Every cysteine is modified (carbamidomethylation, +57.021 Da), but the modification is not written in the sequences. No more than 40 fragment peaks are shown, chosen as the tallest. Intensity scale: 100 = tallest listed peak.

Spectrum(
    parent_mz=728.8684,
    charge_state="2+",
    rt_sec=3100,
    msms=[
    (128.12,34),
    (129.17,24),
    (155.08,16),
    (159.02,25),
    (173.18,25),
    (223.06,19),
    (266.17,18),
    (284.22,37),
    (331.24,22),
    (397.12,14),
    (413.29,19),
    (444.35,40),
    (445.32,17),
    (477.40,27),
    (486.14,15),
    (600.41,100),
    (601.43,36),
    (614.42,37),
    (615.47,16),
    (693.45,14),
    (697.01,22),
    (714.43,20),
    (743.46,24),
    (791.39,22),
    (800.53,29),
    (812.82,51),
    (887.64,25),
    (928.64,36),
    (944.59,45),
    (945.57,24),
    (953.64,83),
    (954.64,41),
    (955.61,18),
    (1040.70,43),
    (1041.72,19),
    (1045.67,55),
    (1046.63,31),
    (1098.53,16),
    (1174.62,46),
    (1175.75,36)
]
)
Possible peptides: {"SAEESPLEGLPATR": 0.99}
Molecular formula: C61H101N17O24; Monoisotopic mass: 1455.7205 Da; Precursor error: +1.2 ppm; Matched intensity: 33%; Taxon: Toxoplasma gondii; Neutral mass: 1455.722 Da; Order taken from the database: S1-A2, P6-L7, G9-L10, P11-R14
Matched peaks: 444.35 (y4), 614.42 (y6), 743.46 (y7), 953.64 (y9), 477.40 (y9(2+)), 1040.70 (y10), 159.02 (b2), 714.43 (b7), 486.14 (b5-18), 445.32 (y4+i), 615.47 (y6+i), 954.64 (y9+i), 1041.72 (y10+i)

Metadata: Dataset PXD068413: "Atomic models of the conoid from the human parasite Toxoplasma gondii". Source organism: Toxoplasma gondii. The digest was prepared with trypsin. Spectra were acquired on Orbitrap Eclipse. MS2 resolution: low (0.5 m/z tolerance).